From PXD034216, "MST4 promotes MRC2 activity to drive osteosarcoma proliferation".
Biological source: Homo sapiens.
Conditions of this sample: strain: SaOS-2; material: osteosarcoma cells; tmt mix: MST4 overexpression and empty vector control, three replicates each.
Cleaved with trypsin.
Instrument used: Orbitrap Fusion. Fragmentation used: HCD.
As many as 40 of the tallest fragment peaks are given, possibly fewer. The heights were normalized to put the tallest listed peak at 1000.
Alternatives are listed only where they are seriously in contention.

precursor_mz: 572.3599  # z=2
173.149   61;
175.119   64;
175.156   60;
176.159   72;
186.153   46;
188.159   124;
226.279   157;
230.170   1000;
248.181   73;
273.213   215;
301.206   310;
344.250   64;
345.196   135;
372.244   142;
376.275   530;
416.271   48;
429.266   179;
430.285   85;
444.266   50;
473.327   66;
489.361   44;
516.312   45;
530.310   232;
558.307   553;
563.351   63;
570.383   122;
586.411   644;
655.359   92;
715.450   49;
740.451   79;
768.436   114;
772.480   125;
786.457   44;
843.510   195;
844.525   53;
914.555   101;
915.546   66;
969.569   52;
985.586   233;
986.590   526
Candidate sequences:
1. (tmt)-AAGEPIK(tmt) [almost certain, 98%]
PTMs: a TMT 6/10/11-plex tag on the N-terminus and a TMT 6/10/11-plex tag on K7 | Molecular formula: C46[13C]8H92N10[15N]2O14 | Bonds covered: 6 of 6
Identified fragments:
376.28: y1
489.36: y2
586.41: y3
715.45: y4
772.48: y5
843.51: y6
301.21: b1
372.24: b2
429.27: b3
558.31: b4
655.36: b5
768.44: b6
273.21: a1
344.25: a2
530.31: a4
740.45: a6
563.35: precursor-H2O²⁺
230.17: cleaved tag